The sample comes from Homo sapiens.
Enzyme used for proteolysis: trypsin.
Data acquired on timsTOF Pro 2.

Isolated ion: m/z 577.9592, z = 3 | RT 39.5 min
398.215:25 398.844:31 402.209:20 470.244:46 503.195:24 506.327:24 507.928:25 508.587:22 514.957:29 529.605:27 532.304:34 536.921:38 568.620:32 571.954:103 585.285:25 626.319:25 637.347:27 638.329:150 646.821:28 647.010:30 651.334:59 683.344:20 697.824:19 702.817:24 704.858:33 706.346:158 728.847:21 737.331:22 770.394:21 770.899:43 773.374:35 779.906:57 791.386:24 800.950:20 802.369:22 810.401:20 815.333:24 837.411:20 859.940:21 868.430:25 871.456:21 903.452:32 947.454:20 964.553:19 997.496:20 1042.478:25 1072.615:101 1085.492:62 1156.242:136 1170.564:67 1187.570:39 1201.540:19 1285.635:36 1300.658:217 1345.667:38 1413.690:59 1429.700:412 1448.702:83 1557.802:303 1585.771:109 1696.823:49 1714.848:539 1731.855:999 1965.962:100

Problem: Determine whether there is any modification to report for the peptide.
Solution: No, none to report.

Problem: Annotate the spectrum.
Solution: 398.22 = y3, 571.95 = p-H2O^3, 585.29 = y9-H2O^2, 706.35 = y11-H2O^2, 770.39 = y12-H2O^2, 770.90 = y12-NH3^2, 903.45 = b8-NH3, 1170.56 = y9-NH3, 1187.57 = y9, 1300.66 = y10, 1429.70 = y11, 1448.70 = b12, 1557.80 = y12, 1585.77 = b13, 1731.86 = p

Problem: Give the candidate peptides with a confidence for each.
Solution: SSKELDFLREENHK
Match probability: 0.98
Lower-ranked matches: n/a

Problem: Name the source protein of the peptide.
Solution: Periplakin (PPL, O60437), residues 1554 to 1567.

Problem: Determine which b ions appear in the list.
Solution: b12 and b13.